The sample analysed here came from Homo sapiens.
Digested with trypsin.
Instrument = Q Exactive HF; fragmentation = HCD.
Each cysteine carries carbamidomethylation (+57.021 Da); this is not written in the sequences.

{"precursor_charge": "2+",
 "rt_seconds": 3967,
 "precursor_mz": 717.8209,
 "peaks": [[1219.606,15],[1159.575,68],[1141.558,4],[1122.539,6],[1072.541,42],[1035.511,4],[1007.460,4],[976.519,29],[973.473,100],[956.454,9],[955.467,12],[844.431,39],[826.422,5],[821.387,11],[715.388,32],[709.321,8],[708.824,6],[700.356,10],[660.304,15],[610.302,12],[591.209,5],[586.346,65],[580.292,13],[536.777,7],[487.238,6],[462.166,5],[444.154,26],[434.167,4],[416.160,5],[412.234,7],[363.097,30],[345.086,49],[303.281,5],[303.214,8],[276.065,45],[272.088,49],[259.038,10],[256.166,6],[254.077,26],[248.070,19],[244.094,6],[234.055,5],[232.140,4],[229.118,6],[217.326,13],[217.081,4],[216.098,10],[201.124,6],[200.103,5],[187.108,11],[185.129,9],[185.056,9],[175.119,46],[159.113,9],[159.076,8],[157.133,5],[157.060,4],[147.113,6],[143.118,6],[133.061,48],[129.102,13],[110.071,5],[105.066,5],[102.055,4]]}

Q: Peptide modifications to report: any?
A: No modifications to list.

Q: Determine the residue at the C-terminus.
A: The residue is arginine (R).

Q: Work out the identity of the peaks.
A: y7 (973.473); y9 (1159.575); y4 (586.346); b3-H2O (345.086); y1 (175.119); b2 (276.065); y8 (1072.541); y6 (844.431); y5 (715.388); b3 (363.097); b4-H2O (444.154); a2 (248.070); y10++ (660.304); y9++ (580.292); y7-H2O (955.467); int. SV (187.108); y7-NH3 (956.454); int. SV-CO (159.113); y2 (303.214); y8++ (536.777); int. PWK (412.234); y7++ (487.238); int. VE (229.118); int. VE-CO (201.124); b5 (591.209); y6-H2O (826.422); b4 (462.166); y9-H2O (1141.558); immonium E (102.055); a4 (434.167)

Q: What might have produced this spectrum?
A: DCSVEEEPWKR
P(correct): 99%

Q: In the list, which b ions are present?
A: b2, b3, b4 and b5.

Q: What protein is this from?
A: Excitatory amino acid transporter 2 (SLC1A2, P43004), residues 562 to 572.

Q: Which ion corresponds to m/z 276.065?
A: m/z 276.065 is b2: the first 2 residues (DC), charge 1+.

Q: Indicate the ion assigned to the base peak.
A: The peak at m/z 973.473 comes from y7, that is, the last 7 residues (EEEPWKR), charge 1+.